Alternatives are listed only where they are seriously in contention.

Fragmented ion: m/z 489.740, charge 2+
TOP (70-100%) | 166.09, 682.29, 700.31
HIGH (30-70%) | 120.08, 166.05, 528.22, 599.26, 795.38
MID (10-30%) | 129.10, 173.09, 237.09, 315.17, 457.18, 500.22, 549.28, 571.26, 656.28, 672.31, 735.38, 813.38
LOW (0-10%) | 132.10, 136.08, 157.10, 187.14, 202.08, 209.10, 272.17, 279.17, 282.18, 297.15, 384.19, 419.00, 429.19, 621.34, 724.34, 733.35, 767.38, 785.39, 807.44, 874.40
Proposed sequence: GFDHAATLF (prob. 99%)
Mods: none; Monoisotopic mass: 977.4607 Da; Matched intensity: 61%; Bond coverage: 5 of 8; Protein: Transmembrane protein 131 (TMEM131, Q92545); Neutral mass: 977.465 Da
Ion assignments: 166.09 [y1] | 173.09 [int AT] | 209.10 [int HA] | 279.17 [y2] | 429.19 [a4] | 457.18 [b4] | 500.22 [a5] | 528.22 [b5] | 571.26 [a6] | 599.26 [b6] | 672.31 [a7] | 682.29 [b7-H2O] | 700.31 [b7] | 785.39 [a8] | 795.38 [b8-H2O] | 813.38 [b8]

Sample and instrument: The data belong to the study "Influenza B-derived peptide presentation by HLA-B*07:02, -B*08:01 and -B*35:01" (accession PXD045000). This sample is of Homo sapiens origin. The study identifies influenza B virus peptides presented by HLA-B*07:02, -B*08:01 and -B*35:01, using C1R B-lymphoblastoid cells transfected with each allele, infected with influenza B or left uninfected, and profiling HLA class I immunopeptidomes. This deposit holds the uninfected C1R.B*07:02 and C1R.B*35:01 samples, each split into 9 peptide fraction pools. The sample: strain: C1R.B*35:01; material: B-lymphoblastoid cells; genotype: transfected with HLA-B*35:01; treatment: uninfected; extract: HLA class I peptides immunopurified with W6/32 antibody; fraction: pool 4. No enzymatic digestion preceded the measurement of these peptides. Acquisition was done on Q Exactive.